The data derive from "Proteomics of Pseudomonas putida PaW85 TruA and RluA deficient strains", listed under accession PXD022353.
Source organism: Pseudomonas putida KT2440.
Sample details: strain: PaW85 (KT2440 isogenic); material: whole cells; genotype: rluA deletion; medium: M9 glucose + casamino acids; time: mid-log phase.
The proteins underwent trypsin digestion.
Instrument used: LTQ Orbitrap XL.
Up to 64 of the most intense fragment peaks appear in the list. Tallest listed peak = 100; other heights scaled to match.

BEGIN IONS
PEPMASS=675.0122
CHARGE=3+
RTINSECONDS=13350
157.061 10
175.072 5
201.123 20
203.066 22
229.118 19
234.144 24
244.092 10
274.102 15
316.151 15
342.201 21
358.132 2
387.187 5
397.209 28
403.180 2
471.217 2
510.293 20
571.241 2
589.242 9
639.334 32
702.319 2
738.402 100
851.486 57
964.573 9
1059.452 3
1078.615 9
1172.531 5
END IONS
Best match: SDLSADINENLIVELYSK (99%)
PTMs: none | Molecular formula: C88H143N21O33 | Mass error: -0.5 ppm | Cleavages seen: 13 of 17 | Protein match: Small ribosomal subunit protein uS4 (rpsD, Q88QL2) | Protein's organism: Pseudomonas putida | Neutral mass: 2022.015 Da
Ions assigned:
a2 175.072
internal LS 201.123
b2 203.066
internal DL 229.118
y2 234.144
internal NE 244.092
internal SAD 274.102
b3 316.151
internal IVE 342.201
internal DLSA 387.187
y3 397.209
b4 403.180
internal INEN 471.217
y4 510.293
b6-H2O 571.241
b6 589.242
y5 639.334
b7 702.319
y6 738.402
y7 851.486
y8 964.573
b10 1059.452
y9 1078.615
b11 1172.531